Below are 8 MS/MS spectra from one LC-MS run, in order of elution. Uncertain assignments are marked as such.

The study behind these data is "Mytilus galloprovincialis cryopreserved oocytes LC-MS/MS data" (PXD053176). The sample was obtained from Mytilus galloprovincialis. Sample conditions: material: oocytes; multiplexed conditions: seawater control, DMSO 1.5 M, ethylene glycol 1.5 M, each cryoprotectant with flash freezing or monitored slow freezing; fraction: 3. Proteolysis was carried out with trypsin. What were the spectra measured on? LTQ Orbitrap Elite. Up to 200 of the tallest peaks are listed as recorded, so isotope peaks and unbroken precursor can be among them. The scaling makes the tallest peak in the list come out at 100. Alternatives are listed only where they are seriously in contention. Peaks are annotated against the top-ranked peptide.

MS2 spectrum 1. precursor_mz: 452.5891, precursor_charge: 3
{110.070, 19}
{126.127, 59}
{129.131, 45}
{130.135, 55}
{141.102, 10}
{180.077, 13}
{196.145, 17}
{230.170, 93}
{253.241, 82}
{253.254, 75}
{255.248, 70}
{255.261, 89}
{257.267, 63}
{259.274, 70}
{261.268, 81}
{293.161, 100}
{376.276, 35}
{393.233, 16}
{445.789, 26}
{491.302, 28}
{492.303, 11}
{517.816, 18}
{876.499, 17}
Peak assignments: none
Candidate: no reliable match
Observed mass: 1354.745 Da

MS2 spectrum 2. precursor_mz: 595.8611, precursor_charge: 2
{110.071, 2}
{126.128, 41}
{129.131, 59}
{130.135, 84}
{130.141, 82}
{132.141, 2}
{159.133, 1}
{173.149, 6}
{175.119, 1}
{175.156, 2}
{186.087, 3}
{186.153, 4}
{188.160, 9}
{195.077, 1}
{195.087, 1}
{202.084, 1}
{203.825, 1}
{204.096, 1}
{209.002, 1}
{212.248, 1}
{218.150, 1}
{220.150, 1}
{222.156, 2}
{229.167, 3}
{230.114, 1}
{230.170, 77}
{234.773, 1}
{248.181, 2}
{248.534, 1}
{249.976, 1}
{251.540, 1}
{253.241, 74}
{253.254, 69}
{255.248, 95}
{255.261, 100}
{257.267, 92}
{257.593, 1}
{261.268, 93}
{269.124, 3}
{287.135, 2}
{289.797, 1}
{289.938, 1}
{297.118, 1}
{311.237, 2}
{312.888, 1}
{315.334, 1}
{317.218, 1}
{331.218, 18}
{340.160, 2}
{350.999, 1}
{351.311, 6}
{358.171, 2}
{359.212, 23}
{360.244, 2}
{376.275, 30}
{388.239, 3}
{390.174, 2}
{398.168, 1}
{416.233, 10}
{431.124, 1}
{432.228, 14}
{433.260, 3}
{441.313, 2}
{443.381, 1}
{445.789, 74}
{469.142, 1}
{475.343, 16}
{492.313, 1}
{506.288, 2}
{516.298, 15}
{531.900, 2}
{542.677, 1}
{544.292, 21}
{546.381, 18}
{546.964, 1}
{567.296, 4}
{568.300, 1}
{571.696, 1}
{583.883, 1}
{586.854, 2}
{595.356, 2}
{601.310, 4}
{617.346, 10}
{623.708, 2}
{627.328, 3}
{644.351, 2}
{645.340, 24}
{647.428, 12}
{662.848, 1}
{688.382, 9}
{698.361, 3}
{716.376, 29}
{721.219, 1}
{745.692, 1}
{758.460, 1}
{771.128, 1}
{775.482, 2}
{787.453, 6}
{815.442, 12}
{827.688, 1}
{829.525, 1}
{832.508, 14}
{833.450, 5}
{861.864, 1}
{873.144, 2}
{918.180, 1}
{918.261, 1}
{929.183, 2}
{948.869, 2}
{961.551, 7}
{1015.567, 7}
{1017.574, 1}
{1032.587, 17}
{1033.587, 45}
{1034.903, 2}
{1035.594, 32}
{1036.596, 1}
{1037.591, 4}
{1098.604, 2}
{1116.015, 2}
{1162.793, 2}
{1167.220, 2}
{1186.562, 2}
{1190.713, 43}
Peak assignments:
mz,ion
126.128,tag reporter
129.131,tag reporter
130.135,tag reporter
130.141,tag reporter
230.170,whole tag
269.124,internal GQT-H2O
287.135,internal GQT
331.218,a1
358.171,internal GQTA
359.212,b1
376.275,y1
388.239,a2
416.233,b2
475.343,y2
516.298,a3
544.292,b3
546.381,y3
586.854,precursor-H2O++
617.346,a4
627.328,b4-H2O
645.340,b4
647.428,y4
688.382,a5
698.361,b5-H2O
716.376,b5
758.460,y5-NH3
775.482,y5
787.453,a6
815.442,b6
832.508,y6
1190.713,precursor
Candidate: (+229.16)-EGQTAVK(+229.16)
How sure: fairly confident
Mods: a TMT 6/10/11-plex tag on the N-terminus and a TMT 6/10/11-plex tag on K7
Molecular formula: C46[13C]8H93N11[15N]2O16
Monoisotopic mass: 1189.7072 Da
Protein's organism: Mytilus galloprovincialis
Observed mass: 1189.708 Da

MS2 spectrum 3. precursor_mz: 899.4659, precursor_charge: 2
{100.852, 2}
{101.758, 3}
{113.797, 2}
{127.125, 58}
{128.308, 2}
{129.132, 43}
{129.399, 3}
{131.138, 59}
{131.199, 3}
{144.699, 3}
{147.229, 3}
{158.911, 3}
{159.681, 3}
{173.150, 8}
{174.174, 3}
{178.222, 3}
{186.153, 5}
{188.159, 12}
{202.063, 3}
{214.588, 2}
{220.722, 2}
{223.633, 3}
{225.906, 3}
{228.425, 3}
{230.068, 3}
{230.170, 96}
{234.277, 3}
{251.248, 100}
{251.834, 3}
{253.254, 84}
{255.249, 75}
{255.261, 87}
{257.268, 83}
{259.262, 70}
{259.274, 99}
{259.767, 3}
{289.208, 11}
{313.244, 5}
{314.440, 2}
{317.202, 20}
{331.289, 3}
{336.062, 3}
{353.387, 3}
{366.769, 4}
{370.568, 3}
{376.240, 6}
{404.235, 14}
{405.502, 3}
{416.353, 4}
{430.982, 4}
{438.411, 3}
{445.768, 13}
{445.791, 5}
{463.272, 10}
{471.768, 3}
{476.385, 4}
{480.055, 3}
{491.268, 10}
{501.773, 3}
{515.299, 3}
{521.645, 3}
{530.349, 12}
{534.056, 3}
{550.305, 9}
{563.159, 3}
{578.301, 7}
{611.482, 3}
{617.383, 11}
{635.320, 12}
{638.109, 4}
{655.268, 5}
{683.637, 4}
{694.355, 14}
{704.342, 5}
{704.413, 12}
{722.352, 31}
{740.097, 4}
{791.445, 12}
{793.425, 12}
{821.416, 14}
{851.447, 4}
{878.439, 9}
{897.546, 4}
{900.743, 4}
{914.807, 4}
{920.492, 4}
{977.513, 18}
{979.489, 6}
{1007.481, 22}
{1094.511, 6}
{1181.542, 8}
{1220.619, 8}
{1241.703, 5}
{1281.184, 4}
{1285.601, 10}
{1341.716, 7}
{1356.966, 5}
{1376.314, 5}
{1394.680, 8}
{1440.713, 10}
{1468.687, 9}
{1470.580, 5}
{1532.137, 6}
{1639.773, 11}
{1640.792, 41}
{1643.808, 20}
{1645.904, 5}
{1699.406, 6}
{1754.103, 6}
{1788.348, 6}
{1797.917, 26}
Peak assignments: none
Candidate: no reliable match
Observed mass: 1796.917 Da

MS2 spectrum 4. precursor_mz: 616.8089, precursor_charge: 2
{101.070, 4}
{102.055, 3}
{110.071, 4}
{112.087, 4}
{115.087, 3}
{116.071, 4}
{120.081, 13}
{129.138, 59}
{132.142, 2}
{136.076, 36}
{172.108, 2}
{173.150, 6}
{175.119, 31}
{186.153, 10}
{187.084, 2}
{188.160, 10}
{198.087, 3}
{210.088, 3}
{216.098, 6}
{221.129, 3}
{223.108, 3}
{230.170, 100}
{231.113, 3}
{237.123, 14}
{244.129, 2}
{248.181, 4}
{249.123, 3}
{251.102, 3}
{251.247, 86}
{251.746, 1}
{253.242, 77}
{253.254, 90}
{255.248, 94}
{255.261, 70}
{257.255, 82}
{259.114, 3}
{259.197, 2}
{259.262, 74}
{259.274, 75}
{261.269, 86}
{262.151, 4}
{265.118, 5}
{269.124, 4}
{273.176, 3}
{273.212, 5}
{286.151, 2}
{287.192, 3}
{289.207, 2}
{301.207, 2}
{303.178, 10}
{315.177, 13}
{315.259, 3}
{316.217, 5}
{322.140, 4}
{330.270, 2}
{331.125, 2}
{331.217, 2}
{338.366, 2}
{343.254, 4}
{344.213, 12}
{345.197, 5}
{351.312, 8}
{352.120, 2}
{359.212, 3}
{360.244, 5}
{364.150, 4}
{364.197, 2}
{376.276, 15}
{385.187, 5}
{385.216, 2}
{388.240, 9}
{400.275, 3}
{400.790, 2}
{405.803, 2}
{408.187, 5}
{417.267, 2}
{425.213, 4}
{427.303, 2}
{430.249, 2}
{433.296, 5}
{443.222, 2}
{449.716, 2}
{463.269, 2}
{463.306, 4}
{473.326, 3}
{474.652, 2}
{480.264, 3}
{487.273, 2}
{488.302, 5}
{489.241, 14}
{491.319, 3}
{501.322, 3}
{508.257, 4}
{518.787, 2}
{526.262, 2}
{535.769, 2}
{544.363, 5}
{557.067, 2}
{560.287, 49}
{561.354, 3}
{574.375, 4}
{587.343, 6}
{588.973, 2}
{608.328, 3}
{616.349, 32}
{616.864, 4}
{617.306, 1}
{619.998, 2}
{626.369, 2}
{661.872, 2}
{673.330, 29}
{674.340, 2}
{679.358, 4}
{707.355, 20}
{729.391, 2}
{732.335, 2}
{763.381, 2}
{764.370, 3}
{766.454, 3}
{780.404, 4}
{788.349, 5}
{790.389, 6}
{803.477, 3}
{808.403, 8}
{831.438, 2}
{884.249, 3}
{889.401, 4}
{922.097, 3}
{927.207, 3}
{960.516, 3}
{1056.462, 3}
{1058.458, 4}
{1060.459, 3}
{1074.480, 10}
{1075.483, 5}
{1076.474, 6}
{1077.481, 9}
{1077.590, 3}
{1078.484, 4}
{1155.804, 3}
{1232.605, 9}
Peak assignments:
mz,ion
112.087,immonium R-NH3
120.081,immonium F
129.138,tag reporter
136.076,immonium Y
175.119,y1
230.170,whole tag
262.151,y2
316.217,a1
344.213,b1
408.187,y3-NH3
417.267,a2
425.213,y3
526.262,y4
560.287,b3
673.330,y5
679.358,a4
707.355,b4
780.404,a5
788.349,y6
790.389,b5-H2O
808.403,b5
889.401,y7
1232.605,precursor
Candidate: (+229.16)-NTDFTYSR
How sure: fairly confident
Mods: a TMT 6/10/11-plex tag on the N-terminus
Molecular formula: C51[13C]4H82N13[15N]O18
Monoisotopic mass: 1231.6036 Da
Protein's organism: Mytilus galloprovincialis
Observed mass: 1231.603 Da

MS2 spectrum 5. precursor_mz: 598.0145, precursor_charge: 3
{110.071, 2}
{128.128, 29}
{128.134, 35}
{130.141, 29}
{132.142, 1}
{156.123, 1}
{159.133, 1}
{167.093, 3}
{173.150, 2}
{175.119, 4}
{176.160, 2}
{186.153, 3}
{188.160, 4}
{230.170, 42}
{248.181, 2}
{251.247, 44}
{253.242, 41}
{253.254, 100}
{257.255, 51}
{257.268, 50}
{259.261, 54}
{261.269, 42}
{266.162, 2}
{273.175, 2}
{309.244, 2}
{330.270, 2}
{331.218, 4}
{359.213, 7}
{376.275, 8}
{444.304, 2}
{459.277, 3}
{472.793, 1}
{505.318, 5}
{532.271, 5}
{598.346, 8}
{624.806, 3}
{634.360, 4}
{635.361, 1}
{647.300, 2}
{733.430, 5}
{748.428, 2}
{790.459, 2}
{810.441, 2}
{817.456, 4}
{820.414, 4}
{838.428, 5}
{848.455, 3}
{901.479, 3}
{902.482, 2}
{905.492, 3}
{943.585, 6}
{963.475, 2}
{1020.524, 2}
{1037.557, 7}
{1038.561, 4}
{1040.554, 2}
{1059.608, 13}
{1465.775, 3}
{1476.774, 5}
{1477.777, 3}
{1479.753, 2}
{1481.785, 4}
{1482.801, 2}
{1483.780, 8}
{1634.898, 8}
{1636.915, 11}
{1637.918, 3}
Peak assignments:
mz,ion
128.128,tag reporter
128.134,tag reporter
130.141,tag reporter
230.170,whole tag
331.218,a1
359.213,b1
376.275,y1
444.304,a2
472.793,b4++
505.318,y2
634.360,y3
635.361,y3 M+1
733.430,y4
848.455,y5
963.475,y6
1059.608,b5
Candidate: (+229.16)-ELK(+229.16)DDVEEK(+229.16)
How sure: fairly confident
Mods: a TMT 6/10/11-plex tag on the N-terminus, a TMT 6/10/11-plex tag on K3 and a TMT 6/10/11-plex tag on K9
Molecular formula: C70[13C]12H137N14[15N]3O26
Monoisotopic mass: 1791.0234 Da
Protein's organism: Mytilus galloprovincialis
Observed mass: 1791.022 Da

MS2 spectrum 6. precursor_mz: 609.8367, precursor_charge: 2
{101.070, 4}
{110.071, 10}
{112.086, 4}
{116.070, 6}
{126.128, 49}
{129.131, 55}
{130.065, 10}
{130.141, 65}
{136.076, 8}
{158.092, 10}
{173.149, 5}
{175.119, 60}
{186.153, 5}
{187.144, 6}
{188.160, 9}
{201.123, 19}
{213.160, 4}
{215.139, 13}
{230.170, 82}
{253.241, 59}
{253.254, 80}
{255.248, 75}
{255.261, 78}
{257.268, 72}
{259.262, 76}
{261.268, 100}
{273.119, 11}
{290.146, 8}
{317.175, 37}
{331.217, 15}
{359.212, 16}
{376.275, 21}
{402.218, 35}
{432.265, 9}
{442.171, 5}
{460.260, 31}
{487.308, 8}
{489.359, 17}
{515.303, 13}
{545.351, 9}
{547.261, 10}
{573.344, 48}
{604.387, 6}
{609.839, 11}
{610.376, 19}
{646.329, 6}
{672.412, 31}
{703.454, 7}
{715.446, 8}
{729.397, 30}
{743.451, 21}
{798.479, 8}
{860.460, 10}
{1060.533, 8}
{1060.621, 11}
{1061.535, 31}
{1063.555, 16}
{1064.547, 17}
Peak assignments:
mz,ion
112.086,immonium R-NH3
126.128,tag reporter
129.131,tag reporter
130.141,tag reporter
158.092,y1-NH3
175.119,y1
230.170,whole tag
273.119,y2-NH3
290.146,y2
331.217,a1
359.212,b1
432.265,a2
460.260,b2
545.351,a3
547.261,y4
573.344,b3
609.839,precursor++
646.329,y5
672.412,b4
743.451,b5
860.460,y7
Candidate: (+229.16)-ETIVAWDR
How sure: fairly confident
Mods: a TMT 6/10/11-plex tag on the N-terminus
Molecular formula: C52[13C]4H88N13[15N]O16
Monoisotopic mass: 1217.6607 Da
Protein's organism: Mytilus galloprovincialis
Observed mass: 1217.659 Da

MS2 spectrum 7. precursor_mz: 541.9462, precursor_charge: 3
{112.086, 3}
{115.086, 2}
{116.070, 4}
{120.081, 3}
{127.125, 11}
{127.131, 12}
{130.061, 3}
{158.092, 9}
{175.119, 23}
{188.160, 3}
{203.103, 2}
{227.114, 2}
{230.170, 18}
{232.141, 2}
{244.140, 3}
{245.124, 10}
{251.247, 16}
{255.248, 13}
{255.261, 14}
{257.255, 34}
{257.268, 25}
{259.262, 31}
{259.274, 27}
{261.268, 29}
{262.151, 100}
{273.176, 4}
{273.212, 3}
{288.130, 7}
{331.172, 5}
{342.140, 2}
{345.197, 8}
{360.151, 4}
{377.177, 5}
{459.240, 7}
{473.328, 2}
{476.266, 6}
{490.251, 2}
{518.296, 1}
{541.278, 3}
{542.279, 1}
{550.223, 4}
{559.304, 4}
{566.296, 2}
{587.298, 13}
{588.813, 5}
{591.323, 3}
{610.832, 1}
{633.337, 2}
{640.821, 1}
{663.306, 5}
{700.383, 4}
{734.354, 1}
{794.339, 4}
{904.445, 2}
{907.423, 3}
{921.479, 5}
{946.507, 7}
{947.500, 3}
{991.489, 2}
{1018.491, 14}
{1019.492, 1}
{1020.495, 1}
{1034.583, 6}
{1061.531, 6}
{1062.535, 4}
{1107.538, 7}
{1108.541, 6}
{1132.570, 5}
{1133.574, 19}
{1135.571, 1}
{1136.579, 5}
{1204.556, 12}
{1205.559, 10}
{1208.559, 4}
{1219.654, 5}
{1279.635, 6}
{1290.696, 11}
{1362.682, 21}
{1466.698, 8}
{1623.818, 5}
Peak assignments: none
Candidate: none found
Observed mass: 1622.817 Da

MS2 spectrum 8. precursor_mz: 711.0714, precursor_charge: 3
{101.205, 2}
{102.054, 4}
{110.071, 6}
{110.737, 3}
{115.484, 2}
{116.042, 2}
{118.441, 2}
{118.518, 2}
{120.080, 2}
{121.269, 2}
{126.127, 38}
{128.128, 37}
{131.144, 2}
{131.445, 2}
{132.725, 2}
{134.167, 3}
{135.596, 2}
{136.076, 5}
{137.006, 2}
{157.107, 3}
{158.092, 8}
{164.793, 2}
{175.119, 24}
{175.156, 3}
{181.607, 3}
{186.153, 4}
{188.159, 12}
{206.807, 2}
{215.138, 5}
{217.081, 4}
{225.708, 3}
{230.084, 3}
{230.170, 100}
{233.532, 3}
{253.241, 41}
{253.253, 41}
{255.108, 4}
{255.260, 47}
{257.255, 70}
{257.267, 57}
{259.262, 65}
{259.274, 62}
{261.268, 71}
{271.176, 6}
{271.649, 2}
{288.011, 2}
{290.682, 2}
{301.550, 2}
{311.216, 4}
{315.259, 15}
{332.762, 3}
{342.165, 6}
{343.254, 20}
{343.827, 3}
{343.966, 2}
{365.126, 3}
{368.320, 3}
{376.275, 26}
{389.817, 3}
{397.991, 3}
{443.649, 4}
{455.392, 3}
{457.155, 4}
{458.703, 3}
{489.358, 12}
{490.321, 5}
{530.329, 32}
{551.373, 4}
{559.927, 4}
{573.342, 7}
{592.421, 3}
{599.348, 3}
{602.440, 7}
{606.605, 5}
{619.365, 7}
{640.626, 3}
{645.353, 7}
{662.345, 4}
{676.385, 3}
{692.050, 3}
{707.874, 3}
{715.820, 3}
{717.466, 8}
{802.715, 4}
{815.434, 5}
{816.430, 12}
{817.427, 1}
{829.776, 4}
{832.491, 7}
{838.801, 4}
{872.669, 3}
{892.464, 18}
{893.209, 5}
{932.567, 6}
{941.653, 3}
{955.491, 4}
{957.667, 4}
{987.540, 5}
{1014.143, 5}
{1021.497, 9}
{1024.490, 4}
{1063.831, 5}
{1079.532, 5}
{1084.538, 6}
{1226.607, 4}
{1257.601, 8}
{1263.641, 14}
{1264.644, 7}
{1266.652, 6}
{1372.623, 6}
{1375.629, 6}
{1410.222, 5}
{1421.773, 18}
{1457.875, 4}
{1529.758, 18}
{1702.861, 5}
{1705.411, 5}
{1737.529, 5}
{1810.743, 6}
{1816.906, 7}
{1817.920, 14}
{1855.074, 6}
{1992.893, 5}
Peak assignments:
mz,ion
102.054,immonium E
126.127,tag reporter
128.128,tag reporter
131.144,tag reporter
230.170,whole tag
315.259,a1
343.254,b1
376.275,y1
489.358,y2
573.342,b3
602.440,y3
707.874,b11++
717.466,y4
816.430,b6
817.427,b6 M+1
832.491,y5
955.491,b7-NH3
1084.538,b8-NH3
1529.758,b12
Candidate: (+229.16)-LTEGADREVVDDILK(+229.16)
How sure: fairly confident
Mods: a TMT 6/10/11-plex tag on the N-terminus and a TMT 6/10/11-plex tag on K15
Molecular formula: C87[13C]8H161N21[15N]2O31
Monoisotopic mass: 2130.1938 Da
Protein's organism: Mytilus galloprovincialis
Observed mass: 2130.192 Da